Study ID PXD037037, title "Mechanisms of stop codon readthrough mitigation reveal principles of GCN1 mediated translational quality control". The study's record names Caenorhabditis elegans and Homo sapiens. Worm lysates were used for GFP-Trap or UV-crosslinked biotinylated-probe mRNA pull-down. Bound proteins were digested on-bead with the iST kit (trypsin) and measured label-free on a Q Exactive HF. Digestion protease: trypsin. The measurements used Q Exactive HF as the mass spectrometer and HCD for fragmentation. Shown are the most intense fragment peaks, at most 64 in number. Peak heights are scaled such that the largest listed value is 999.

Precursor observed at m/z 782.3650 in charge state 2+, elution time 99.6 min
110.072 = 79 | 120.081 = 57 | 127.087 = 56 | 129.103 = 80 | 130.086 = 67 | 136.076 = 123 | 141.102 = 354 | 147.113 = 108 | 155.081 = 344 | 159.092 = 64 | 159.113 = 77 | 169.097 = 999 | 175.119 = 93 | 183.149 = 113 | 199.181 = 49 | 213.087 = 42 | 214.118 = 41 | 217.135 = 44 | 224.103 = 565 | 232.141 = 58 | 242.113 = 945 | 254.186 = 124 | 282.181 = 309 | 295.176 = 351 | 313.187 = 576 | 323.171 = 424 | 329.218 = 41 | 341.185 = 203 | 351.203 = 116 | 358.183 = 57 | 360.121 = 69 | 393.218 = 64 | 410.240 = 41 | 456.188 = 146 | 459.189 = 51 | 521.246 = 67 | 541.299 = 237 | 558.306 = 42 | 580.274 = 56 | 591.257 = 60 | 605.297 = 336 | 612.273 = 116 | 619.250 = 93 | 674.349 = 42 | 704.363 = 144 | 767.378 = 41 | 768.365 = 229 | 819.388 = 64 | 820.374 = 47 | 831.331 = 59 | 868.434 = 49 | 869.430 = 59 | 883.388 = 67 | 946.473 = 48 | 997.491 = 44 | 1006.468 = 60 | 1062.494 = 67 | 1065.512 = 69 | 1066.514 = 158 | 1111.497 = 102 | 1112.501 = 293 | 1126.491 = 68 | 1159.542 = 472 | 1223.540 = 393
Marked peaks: y1 +K at 147.113, y3 +M[+15.9949]V at 393.218, y5 +PD at 605.297, y6 +Y at 768.365, y7 +D at 883.388, y9 +GW at 1126.491, y10 +P at 1223.540, y10++ at 612.273, b2 +PG at 155.081, b3 +S at 242.113, b4 +V at 341.185, y1-H2O at 129.103, y1-NH3 at 130.086, y3-CH4SO at 329.218, y5-CH4SO at 541.299, y6-CH4SO at 704.363, y7-CH4SO at 819.388, y9-CH4SO at 1062.494, y10-CH4SO at 1159.542, y10-CH4SO++ at 580.274, b3-H2O at 224.103, b4-H2O at 323.171, a2 at 127.087, a3 at 214.118, a4 at 313.187, internal PD at 213.087, internal PDM[+15.9949] at 360.121, internal PGWD at 456.188, internal PDM[+15.9949]V at 459.189, internal PGWDY at 619.250, immonium Y at 136.076, immonium W at 159.092
Suggested sequence: PGSVPGWDYPDM[+15.9949]VK [secure, 98%]
Chemical formula: C71H102N16O22S
Mass error: +5.1 ppm
Intensity explained: 60%
Bonds covered: 9 of 13
Species: Caenorhabditis elegans